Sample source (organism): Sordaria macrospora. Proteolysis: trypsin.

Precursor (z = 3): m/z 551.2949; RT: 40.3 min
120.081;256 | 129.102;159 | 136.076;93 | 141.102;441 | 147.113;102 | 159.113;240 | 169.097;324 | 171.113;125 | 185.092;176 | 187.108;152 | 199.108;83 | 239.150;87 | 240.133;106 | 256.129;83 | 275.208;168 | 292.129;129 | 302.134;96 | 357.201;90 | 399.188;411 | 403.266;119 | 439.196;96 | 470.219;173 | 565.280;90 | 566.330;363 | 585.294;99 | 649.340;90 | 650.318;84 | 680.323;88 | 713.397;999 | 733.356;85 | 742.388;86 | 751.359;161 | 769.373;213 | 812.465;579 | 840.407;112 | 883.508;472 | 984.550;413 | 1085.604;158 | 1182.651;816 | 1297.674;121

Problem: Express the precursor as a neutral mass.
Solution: The calculation (m/z − 1.00728) × 3 returns 1650.863 Da.

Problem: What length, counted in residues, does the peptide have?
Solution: A total of 15 residues.

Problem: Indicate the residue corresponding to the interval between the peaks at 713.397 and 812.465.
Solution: Observed difference: 99.068. Matching residue: valine (V). Residue mass: 99.068.

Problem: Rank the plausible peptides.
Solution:
* APSVDPTTAVFYQKK (high)

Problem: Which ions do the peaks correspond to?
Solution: 120.08 -> imm(F); 129.10 -> y1-H2O; 136.08 -> imm(Y); 141.10 -> a2; 147.11 -> y1; 159.11 -> int(SV-CO); 169.10 -> b2; 171.11 -> int(AV); 185.09 -> int(PS); 187.11 -> int(SV); 199.11 -> int(PT); 256.13 -> b3; 275.21 -> y2; 292.13 -> int(YQ); 302.13 -> int(SVD); 357.20 -> y5++; 399.19 -> int(PSVD); 403.27 -> y3; 439.20 -> int(FYQ); 470.22 -> b5; 566.33 -> y4; 649.34 -> y11++; 650.32 -> b7-H2O; 713.40 -> y5; 742.39 -> y13++; 751.36 -> b8-H2O; 769.37 -> b8; 812.47 -> y6; 840.41 -> b9; 883.51 -> y7; 984.55 -> y8; 1085.60 -> y9; 1182.65 -> y10; 1297.67 -> y11